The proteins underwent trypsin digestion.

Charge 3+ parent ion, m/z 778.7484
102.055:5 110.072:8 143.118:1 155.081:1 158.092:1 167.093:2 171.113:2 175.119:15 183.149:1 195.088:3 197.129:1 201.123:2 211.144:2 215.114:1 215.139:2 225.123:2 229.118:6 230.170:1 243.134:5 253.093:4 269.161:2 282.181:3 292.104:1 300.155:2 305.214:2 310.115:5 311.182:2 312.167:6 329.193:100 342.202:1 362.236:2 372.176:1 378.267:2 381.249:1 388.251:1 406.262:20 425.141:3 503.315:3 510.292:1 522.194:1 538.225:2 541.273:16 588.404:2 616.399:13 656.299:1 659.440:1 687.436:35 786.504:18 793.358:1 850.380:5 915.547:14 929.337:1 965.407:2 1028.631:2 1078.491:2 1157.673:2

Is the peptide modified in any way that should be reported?
Yes (a TMTpro tag on the N-terminus).

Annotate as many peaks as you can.
175.119	y_1 +R
329.193	y_3 +PG
541.273	y_5 +PD
656.299	y_6 +D
793.358	y_7 +H
850.380	y_8 +G
965.407	y_9 +D
1078.491	y_10 +L
406.262	b_1 +[+304.2071]-T
503.315	b_2 +P
616.399	b_3 +L
687.436	b_4 +A
786.504	b_5 +V
915.547	b_6 +E
1028.631	b_7 +L
1157.673	b_8 +E
158.092	y_1-17
215.114	y_2-17
311.182	y_3-18
312.167	y_3-17
378.267	a_1
588.404	a_3
659.440	a_4
143.118	internal AV-28
155.081	internal PG
167.093	internal GH-28
171.113	internal AV
183.149	internal PL-28
195.088	internal GH
201.123	internal VE-28
211.144	internal PL
215.139	internal EL-28
225.123	internal EL-18
229.118	internal VE
243.134	internal EL
253.093	internal HD
282.181	internal PLA
300.155	internal AVE
310.115	internal DGH
342.202	internal VEL
372.176	internal ELE
381.249	internal PLAV
425.141	internal DGHD
510.292	internal PLAVE
102.055	imm(E)
110.072	imm(H)
305.214	whole tag

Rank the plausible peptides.
[+304.2071]-TPLAVELEVLDGHDPDPGR (firm)

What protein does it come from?
Acyl-coenzyme A thioesterase 1 (ACOT1, Q86TX2), residues 100 to 118 (shared; other genes: 1).

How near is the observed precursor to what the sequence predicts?
With a calculated m/z of 778.7469, the error comes to +2.0 ppm.

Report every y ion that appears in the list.
y1, y3, y5, y6, y7, y8, y9 and y10.